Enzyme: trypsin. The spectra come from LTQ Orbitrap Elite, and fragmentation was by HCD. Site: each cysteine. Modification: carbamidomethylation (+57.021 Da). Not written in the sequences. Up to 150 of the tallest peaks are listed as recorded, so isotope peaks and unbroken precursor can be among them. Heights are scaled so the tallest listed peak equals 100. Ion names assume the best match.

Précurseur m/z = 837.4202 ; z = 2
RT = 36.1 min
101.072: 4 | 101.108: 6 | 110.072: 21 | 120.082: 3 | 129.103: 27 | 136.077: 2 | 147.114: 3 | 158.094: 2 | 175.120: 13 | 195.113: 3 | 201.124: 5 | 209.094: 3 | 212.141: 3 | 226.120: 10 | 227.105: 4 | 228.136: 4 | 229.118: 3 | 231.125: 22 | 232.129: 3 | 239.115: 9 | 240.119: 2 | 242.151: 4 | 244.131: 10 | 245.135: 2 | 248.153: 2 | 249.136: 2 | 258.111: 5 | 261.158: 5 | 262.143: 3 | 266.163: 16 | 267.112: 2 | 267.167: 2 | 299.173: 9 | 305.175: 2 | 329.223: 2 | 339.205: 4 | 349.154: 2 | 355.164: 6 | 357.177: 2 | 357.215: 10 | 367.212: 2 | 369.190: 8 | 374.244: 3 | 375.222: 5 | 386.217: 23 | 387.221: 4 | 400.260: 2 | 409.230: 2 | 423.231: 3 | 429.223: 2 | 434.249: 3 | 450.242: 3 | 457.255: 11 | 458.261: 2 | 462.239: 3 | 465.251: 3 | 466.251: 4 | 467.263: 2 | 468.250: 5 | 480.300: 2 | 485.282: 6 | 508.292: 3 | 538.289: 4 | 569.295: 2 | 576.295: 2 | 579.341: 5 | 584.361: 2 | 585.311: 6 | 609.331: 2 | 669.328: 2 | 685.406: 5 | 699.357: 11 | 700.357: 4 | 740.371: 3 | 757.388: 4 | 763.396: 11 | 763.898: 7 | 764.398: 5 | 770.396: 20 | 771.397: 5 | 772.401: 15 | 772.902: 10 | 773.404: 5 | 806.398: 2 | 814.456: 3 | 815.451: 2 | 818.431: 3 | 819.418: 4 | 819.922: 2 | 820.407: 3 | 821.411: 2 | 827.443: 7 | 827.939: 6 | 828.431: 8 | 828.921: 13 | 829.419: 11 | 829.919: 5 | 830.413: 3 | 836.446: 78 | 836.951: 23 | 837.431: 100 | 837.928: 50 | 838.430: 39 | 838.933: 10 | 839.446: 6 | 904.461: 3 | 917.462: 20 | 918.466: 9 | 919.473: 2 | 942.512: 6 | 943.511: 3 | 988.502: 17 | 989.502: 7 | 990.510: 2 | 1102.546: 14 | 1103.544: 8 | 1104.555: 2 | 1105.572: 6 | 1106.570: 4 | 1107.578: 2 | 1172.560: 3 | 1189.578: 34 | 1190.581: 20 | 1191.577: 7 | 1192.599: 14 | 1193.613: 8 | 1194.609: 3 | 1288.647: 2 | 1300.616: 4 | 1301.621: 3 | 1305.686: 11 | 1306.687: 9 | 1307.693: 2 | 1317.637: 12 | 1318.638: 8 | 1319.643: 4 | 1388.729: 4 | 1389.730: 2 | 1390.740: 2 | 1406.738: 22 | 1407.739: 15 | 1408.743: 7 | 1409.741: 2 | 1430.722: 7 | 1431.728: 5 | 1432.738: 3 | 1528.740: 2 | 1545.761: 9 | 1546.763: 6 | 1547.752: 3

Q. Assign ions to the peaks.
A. y1 at 175.12, y3 at 386.22, y4 at 457.26, y5 at 585.31, y6 at 699.36, y7 at 770.40, y8 at 917.46, y9 at 988.50, y10 at 1102.55, y11 at 1189.58, y12 at 1317.64, y13 at 1430.72, y14 at 1545.76, b2 at 244.13, b3 at 357.22, b7 at 757.39, b8 at 904.46, b12 at 1288.65, y1-NH3 at 158.09, y3-NH3 at 369.19, y11-NH3 at 1172.56, y12-NH3 at 1300.62, b2-H2O at 226.12, b2-NH3 at 227.11, b3-H2O at 339.21, b4-H2O at 467.26, b4-NH3 at 468.25, b6-NH3 at 669.33, a1 at 101.11, a3 at 329.22, prec-NH3++ at 828.92, prec++ at 837.43, int. DL-CO at 201.12, int. DL at 229.12, int. LQ at 242.15, int. DLQ at 357.18, imm(Q) at 101.07, imm(F) at 120.08, b2 M+1 at 245.14, y3 M+1 at 387.22, y4 M+1 at 458.26, y6 M+1 at 700.36, y7 M+1 at 771.40, prec-NH3++ M+1 at 829.42, prec-NH3++ M+2 at 829.92, prec++ M+1 at 837.93, prec++ M+2 at 838.43, prec++ M+3 at 838.93, y8 M+1 at 918.47, y8 M+2 at 919.47, y9 M+1 at 989.50, y9 M+2 at 990.51, y10 M+1 at 1103.54, y10 M+2 at 1104.56, y11 M+1 at 1190.58, y11 M+2 at 1191.58, y12-NH3 M+1 at 1301.62, y12 M+1 at 1318.64, y12 M+2 at 1319.64, y13 M+1 at 1431.73, y13 M+2 at 1432.74, y14 M+1 at 1546.76

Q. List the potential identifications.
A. KDLQSNAFANQAPNR 0.90
Likely co-fragmented peptide: KHTLSYQETVGGPVR [z=2] - b2 at 266.16, b3 at 367.21, b4 at 480.30, y7 at 685.41, y9 at 942.51, y10 at 1105.57, y11 at 1192.60, y12 at 1305.69, y13 at 1406.74